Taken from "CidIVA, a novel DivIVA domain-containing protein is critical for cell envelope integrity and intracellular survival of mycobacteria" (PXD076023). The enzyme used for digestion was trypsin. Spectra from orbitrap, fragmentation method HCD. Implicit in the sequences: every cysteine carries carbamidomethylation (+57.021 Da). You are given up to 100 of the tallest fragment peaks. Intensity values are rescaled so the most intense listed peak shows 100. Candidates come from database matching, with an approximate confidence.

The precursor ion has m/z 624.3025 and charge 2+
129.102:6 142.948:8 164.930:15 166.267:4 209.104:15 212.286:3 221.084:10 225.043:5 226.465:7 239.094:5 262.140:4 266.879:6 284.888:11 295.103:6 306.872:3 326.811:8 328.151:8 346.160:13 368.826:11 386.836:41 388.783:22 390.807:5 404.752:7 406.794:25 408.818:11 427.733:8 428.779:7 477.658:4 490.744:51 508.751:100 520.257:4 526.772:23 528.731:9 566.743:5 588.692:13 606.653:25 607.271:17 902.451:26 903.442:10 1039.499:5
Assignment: AHHPELETADK
Certainty: 0.90
PTMs: none; Precursor mass error: -3.0 ppm; Intensity explained: 14%; Cleavages seen: 3 of 10; Observed mass: 1246.590 Da; Order taken from the database: A1-H2, P4-A9, D10-K11
Assignments:
902.451: y8
209.104: b2
346.160: b3
328.151: b3-H2O
129.102: y1-H2O
1039.499: y9
520.257: y9²⁺
262.140: y2